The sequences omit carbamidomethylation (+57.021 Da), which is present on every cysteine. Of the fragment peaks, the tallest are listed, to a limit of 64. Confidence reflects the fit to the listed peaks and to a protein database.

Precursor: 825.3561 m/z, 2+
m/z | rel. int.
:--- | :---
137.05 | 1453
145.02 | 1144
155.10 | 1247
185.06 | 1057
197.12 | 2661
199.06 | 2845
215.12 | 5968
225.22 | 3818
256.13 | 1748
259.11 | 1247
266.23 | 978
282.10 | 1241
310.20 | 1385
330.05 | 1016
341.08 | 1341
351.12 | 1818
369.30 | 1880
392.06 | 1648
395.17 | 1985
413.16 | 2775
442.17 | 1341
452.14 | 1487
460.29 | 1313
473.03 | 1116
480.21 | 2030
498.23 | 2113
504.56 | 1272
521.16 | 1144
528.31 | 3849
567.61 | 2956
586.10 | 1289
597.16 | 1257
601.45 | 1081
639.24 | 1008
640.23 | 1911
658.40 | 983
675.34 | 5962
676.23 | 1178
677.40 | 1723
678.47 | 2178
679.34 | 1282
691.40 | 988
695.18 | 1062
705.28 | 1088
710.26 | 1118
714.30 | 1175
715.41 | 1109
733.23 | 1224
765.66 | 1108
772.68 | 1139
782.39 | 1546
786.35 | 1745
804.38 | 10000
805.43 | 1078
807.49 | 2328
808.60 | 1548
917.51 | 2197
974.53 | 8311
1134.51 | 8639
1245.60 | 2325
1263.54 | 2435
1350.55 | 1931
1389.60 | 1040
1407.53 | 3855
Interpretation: ELGSECGIEFDEEK(+8)
Confidence: very strong
Alternative assignments: none close
Modifications: a heavy SILAC label on K14
Monoisotopic mass: 1648.7018 Da
Precursor mass error: -2.5 ppm
Matched intensity: 56%
Backbone bonds with an ion: 11 of 13
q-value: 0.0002
Source protein: Dolichyl-diphosphooligosaccharide--protein glycosyltransferase 48 kDa subunit (DDOST, P39656)
Neutral mass: 1648.698 Da
Stretches of unproven order: E1-L2
Annotated peaks: 155.10 (y1); 413.16 (y3); 528.31 (y4); 675.34 (y5); 804.38 (y6); 917.51 (y7); 974.53 (y8); 1134.51 (y9); 1263.54 (y10); 1350.55 (y11); 1407.53 (y12); 676.23 (b6); 733.23 (b7); 137.05 (y1-18); 266.23 (y2-18); 395.17 (y3-18); 786.35 (y6-18); 1389.60 (y12-18); 225.22 (b2-18); 282.10 (b3-18); 498.23 (b5-18); 215.12 (a2); 705.28 (a7); 658.40 (y5-17 or b6-18); 805.43 (y6 isotope)

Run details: Sample origin: Homo sapiens. Recorded for this sample: strain: HEK293 Flp-In T-REx; material: whole cell lysate; medium: SILAC DMEM high glucose with 10% dialyzed FBS; time: 72 h after siRNA transfection; silac mix: TRABD siRNA versus non-targeting siRNA. Enzyme used for proteolysis: trypsin. Instrument: Orbitrap Ascend, HCD. MS2 resolution: low (0.5 m/z tolerance).